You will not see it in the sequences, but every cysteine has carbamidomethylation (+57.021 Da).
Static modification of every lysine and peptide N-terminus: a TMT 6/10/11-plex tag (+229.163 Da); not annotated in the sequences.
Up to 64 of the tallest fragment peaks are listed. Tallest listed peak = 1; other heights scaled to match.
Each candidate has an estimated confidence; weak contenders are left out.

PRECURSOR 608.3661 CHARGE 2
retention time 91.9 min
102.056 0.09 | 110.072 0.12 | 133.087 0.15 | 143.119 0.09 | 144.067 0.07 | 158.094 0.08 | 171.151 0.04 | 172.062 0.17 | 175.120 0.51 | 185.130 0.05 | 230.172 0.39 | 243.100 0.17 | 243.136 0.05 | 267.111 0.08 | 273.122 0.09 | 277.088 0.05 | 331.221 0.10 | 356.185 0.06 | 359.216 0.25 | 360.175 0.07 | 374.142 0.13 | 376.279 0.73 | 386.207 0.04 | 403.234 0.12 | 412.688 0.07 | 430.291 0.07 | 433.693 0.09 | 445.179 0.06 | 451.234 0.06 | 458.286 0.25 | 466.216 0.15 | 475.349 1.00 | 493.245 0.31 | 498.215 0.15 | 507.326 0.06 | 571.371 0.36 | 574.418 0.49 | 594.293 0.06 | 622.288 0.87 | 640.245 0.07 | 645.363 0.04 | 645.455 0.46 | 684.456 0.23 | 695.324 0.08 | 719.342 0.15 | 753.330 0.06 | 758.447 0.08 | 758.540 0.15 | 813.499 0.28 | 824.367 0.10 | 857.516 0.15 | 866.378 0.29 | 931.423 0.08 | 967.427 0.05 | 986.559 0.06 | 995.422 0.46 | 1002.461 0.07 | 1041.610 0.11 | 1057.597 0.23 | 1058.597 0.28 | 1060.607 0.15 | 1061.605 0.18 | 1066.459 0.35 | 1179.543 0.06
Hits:
  EVLLELDR | 99%
Elemental formula: C51[13C]4H95N12[15N]O17; Backbone bonds with an ion: 6 of 7; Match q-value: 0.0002; Protein match: Radical SAM domain protein (Dhaf_2925, B8FYM5); Measured neutral mass: 1214.718 Da
What each peak is: 175.120 y1 +R; 403.234 y3 +LD; 645.363 y5 +LE; 758.447 y6 +L; 857.516 y7 +V; 359.216 b1 +E; 458.286 b2 +V; 571.371 b3 +L; 684.456 b4 +L; 813.499 b5 +E; 1041.610 b7 +LD; 158.094 y1-NH3; 273.122 y2-NH3; 386.207 y3-NH3; 331.221 a1; 430.291 a2; 102.056 immonium E; 230.172 cleaved tag

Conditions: The analysed material came from Desulfitobacterium hafniense DCB-2. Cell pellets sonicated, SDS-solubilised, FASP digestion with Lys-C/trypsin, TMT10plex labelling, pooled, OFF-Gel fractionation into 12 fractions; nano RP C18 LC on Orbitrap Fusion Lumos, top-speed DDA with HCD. Conditions of this sample: strain: DCB-2; material: cells; extract: OFF-Gel peptide fraction; fraction: 01. Digestion protease: trypsin. Fragmentation: HCD; instrument: Orbitrap Fusion Lumos.